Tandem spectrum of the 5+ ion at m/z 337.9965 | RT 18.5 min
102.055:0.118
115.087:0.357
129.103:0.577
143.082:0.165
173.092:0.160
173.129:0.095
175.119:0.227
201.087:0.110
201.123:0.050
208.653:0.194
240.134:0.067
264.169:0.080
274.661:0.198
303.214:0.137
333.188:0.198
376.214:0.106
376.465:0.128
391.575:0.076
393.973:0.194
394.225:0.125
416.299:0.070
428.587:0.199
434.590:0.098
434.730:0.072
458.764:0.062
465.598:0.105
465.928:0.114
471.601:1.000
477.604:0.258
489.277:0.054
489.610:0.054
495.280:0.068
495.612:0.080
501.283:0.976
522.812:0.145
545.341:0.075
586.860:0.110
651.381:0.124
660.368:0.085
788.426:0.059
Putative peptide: IAAEEKKKQDELKR - near certain
PTMs: none | Monoisotopic mass: 1684.9472 Da | Mass error: -0.6 ppm | Backbone bonds with an ion: 12 of 13 | Protein match: ATP synthase F(0) complex subunit e, mitochondrial (ATP5ME, P56385) | Residues: 43-56 | Taxon: Homo sapiens | Neutral mass: 1684.946 Da | Stretches of unproven order: I1-A2
Fragment annotation:
102.055:0.118 Imm-E
115.087:0.357 unassigned
129.103:0.577 unassigned
143.082:0.165 unassigned
173.092:0.160 unassigned
173.129:0.095 unassigned
175.119:0.227 y1+
201.087:0.110 unassigned
201.123:0.050 unassigned
208.653:0.194 y3++
240.134:0.067 unassigned
264.169:0.080 y4-H2O++
274.661:0.198 unassigned
303.214:0.137 y2+
333.188:0.198 unassigned
376.214:0.106 unassigned
376.465:0.128 unassigned
391.575:0.076 y9+++
393.973:0.194 unassigned
394.225:0.125 unassigned
416.299:0.070 y3+
428.587:0.199 unassigned
434.590:0.098 y10+++
434.730:0.072 unassigned
458.764:0.062 y7++
465.598:0.105 unassigned
465.928:0.114 unassigned
471.601:1.000 unassigned
477.604:0.258 y11+++
489.277:0.054 unassigned
489.610:0.054 unassigned
495.280:0.068 unassigned
495.612:0.080 unassigned
501.283:0.976 y12+++
522.812:0.145 y8++
545.341:0.075 y4+
586.860:0.110 y9++
651.381:0.124 y10++
660.368:0.085 y5+
788.426:0.059 y6+

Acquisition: Sample organism: Homo sapiens. Experimental condition: strain: K562; material: cytoplasmic fraction; extract: total protein; method: nanoLC-MS/MS Q Exactive Plus, data-dependent. enzyme=trypsin. Ion dissociation was performed by HCD.